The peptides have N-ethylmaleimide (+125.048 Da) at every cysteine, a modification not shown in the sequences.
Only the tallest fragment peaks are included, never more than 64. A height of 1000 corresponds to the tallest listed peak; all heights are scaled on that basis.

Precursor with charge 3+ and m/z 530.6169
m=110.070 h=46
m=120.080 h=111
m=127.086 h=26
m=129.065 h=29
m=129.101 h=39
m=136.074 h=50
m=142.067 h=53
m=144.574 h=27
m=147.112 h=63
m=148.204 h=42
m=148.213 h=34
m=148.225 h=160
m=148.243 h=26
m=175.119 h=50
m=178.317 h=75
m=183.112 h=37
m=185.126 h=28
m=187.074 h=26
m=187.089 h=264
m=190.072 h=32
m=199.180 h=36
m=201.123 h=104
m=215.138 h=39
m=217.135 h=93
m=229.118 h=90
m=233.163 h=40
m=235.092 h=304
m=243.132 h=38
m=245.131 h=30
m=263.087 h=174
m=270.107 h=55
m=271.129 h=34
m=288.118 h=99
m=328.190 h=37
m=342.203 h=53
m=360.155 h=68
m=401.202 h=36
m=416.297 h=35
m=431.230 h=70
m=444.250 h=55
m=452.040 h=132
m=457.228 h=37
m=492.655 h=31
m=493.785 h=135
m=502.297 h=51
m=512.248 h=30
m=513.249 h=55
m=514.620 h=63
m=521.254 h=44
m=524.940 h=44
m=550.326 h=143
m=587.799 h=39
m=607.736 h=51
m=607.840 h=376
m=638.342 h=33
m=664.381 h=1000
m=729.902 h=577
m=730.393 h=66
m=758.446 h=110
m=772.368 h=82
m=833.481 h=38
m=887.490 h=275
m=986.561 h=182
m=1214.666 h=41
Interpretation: MMLDIVENDLLRK, 99%
Mods: none
Explained intensity: 62%
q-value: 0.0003
Fragment ions:
y1-18 129.101
y1 147.112
internal LD-28 201.123
internal ML-28 217.135
internal LD 229.118
a2 235.092
internal ML 245.131
b2 263.087
internal LDI 342.203
y3 416.297
y7^2 444.250
internal DIVE 457.228
y8^2 493.785
parent-17^3 524.940
y9^2 550.326
y10^2 607.840
y11^2 664.381
y12^2 729.902
y6 758.446
y7 887.490
y8 986.561
y10 1214.666

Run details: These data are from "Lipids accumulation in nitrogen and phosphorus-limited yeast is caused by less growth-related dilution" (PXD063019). The study covers Yarrowia lipolytica and Rhodotorula toruloides. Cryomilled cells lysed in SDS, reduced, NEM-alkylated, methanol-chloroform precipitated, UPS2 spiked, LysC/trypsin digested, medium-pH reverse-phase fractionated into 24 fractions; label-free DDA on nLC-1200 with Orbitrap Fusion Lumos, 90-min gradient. The proteins were cleaved with trypsin. Fragment ions were generated by HCD.